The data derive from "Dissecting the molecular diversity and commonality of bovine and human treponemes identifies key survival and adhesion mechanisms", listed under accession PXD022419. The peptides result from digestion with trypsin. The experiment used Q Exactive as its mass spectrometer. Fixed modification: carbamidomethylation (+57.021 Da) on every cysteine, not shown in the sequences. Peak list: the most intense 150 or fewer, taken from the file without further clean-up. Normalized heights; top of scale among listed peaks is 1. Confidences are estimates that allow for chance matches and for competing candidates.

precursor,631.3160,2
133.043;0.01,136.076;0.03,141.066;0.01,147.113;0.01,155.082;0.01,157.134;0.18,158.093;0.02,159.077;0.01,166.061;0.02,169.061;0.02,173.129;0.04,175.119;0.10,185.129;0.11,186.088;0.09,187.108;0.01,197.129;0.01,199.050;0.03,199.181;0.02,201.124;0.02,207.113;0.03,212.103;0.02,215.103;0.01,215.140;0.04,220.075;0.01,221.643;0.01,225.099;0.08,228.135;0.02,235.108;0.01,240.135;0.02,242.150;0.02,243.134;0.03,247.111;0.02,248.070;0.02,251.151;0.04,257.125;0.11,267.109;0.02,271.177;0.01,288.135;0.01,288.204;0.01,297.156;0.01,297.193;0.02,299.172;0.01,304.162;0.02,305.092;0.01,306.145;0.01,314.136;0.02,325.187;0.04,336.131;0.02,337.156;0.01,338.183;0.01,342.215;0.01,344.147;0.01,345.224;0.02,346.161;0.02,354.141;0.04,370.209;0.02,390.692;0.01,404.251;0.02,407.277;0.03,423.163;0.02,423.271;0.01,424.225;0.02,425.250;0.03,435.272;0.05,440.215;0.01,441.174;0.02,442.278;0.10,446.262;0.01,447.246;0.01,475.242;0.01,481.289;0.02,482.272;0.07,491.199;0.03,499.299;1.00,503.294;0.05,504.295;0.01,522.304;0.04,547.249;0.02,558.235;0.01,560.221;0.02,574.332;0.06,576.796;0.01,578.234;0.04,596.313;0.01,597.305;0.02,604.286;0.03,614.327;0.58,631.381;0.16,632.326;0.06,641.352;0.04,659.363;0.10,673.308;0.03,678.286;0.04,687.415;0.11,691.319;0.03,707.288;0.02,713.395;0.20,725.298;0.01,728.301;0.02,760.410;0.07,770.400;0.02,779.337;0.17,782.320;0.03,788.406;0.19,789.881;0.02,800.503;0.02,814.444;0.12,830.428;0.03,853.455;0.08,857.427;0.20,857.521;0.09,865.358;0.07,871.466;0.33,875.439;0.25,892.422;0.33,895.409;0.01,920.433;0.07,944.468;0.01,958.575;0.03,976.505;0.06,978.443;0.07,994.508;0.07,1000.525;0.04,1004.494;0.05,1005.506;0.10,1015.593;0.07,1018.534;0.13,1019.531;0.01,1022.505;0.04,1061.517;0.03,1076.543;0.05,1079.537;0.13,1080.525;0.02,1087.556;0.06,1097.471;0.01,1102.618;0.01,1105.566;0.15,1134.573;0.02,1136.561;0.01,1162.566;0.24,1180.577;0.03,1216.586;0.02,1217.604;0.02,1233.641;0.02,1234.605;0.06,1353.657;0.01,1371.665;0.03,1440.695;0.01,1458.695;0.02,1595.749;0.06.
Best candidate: ANAIITMNEER - high
Modifications: none | Molecular formula: C51H88N16O19S | Precursor mass error: +3.3 ppm | Share of listed intensity explained: 13% | Cleavages seen: 8 of 10 | Observed mass: 1260.617 Da
Peak annotations:
a2 158.093
b2-NH3 169.061
y1 175.119
b2 186.088
b3 257.125
y2 304.162
a4 342.215
b4 370.209
y4 547.249
y5 678.286
y6 779.337
y7 892.422
y8 1005.506
y9 1076.543
Likely co-fragmented peptide: ALIHSHESFGTVDGPGIR (3+, m/z 631.66): b2 185.129, y2 288.204, y3 345.224, b4 435.272, y4 442.278, y5 499.299, b5 522.304, y6 614.327, b6 659.363, y7 713.395, b7 788.406, y8 814.444, y9 871.466, b8 875.439, y10 1018.534, b9 1022.505, y11 1105.566, b11 1180.577, y12 1234.605, y13 1371.665, y14 1458.695